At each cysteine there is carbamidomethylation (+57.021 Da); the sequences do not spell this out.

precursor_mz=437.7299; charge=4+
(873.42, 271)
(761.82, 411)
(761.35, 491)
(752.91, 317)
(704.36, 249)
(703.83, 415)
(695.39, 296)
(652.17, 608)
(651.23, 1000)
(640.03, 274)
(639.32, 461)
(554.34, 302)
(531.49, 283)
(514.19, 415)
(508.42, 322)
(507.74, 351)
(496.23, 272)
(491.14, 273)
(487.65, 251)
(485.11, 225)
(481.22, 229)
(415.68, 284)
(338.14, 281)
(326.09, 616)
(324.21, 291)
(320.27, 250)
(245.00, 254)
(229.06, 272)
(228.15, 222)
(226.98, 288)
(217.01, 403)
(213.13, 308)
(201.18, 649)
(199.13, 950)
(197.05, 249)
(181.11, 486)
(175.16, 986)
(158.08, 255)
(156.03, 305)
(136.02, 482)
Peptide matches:
1. LLDELNRDKPDTYR: 99%
Modifications: none
Precursor error: +0.2 ppm
Bond coverage: 8 of 13
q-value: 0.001
Source protein: Deoxyribonuclease-1 (Dnase1, P49183)
Protein positions: 73-86
Organism: Mus musculus
Neutral mass: 1746.890 Da
Order not fixed by the main ion series: L5-D8, D11-T12
Interpreted peaks: 136.02: imm. Y, 158.08: y1-NH3, 175.16: y1, 199.13: a2, 226.98: b2, 320.27: y2-H2O, 324.21: b3-H2O, 338.14: y2, 485.11: b8²⁺, 554.34: y4, 639.32: y10²⁺, 651.23: y5, 703.83: y11²⁺, 761.35: y12²⁺

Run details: Species: Mus musculus. Enzymatic digestion was performed using trypsin. Fragment tolerance: 0.5 m/z.